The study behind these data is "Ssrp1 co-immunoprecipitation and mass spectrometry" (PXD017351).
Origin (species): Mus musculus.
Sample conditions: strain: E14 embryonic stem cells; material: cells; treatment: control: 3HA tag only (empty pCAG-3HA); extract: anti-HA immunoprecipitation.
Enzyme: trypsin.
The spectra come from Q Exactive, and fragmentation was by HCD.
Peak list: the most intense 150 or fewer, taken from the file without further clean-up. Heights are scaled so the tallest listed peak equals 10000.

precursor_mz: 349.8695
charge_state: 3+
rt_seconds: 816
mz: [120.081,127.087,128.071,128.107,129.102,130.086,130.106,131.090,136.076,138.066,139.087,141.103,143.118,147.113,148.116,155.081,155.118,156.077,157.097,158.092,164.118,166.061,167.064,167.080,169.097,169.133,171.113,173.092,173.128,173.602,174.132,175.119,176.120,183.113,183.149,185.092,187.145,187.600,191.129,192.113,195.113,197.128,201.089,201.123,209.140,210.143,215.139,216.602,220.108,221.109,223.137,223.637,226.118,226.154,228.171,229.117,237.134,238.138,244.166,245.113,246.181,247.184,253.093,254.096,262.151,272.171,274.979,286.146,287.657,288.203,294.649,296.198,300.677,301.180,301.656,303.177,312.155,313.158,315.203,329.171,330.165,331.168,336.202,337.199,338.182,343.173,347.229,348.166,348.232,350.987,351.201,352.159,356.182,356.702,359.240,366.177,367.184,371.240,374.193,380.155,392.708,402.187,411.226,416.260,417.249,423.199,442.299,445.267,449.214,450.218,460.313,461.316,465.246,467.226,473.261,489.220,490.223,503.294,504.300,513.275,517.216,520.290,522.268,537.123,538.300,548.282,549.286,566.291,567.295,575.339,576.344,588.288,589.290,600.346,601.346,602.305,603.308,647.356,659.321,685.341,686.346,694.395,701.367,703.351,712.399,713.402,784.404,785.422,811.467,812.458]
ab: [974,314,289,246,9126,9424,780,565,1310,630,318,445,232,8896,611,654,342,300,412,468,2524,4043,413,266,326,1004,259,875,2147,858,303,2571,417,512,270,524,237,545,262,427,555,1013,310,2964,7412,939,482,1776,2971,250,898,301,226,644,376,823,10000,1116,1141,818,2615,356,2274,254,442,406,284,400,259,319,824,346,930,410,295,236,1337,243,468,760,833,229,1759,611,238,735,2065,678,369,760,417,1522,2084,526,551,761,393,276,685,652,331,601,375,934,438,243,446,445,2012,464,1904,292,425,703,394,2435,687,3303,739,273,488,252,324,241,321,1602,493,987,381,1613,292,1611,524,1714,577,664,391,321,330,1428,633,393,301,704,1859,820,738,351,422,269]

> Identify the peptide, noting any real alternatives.
VHVHDLTVK - confident

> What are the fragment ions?
237.134 -> b2, 130.086 -> y1-NH3, 129.102 -> y1-H2O, 147.113 -> y1, 209.140 -> a2, 246.181 -> y2, 489.220 -> int(HVHD), 347.229 -> y3, 460.313 -> y4, 712.399 -> y6, 336.202 -> b3, 575.339 -> y5, 588.288 -> b5, 352.159 -> int(VHD), 312.155 -> int(DLT-H2O), 238.138 -> y6(3+), 210.143 -> a2+i, 330.165 -> int(DLT), 294.649 -> b5(2+), 713.402 -> y6+i, 130.106 -> y1-H2O+i, 366.177 -> int(HDL), 784.404 -> b7-H2O, 467.226 -> int(HDLT), 490.223 -> int(HVHD)+i, 374.193 -> int(HVH), 148.116 -> y1+i, 131.090 -> y1-NH3+i, 356.702 -> y6(2+), 589.290 -> b5+i, 442.299 -> y4-H2O, 445.267 -> a4, 465.246 -> int(VHDL), 811.467 -> y7, 473.261 -> b4, 367.184 -> int(HDL)+i, 228.171 -> y2-H2O, 348.232 -> y3+i, 247.184 -> y2+i, 392.708 -> b7-H2O(2+), 701.367 -> b6, 461.316 -> y4+i, 576.344 -> y5+i, 313.158 -> int(DLT-H2O)+i, 331.168 -> int(DLT)+i